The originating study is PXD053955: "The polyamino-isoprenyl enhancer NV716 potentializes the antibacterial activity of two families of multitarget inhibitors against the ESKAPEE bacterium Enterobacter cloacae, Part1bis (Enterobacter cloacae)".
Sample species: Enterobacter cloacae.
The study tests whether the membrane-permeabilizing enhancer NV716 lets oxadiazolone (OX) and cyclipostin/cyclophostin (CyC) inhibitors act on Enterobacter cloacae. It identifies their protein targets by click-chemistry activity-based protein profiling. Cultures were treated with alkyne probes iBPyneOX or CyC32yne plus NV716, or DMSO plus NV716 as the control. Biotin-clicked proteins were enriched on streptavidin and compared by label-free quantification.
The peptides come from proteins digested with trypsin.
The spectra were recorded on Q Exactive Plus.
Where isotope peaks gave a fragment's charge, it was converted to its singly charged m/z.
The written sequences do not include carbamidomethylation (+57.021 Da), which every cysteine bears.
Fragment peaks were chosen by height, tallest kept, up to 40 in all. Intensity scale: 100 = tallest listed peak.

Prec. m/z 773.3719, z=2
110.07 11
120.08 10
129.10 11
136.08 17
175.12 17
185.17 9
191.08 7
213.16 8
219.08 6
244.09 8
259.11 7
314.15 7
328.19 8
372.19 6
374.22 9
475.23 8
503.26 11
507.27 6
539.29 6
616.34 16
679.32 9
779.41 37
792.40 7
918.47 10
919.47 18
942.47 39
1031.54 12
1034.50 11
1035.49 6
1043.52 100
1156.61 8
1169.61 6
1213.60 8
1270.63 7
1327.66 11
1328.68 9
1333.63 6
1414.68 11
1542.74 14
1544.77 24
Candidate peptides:
- MSGGGITYYLEQAR (99%)
Modifications: none | Theoretical neutral mass: 1544.7293 Da | Precursor error: -0.1 ppm | Precursor neutral mass: 1544.729 Da | Stretches of unproven order: M1-S2, Q12-A13
Annotated peaks:
136.08  immonium Y
175.12  y1
191.08  a2
219.08  b2
259.11  int SGGG
374.22  y3
503.26  y4
616.34  y5
779.41  y6
942.47  y7
1043.52  y8
1156.61  y9
1327.66  y12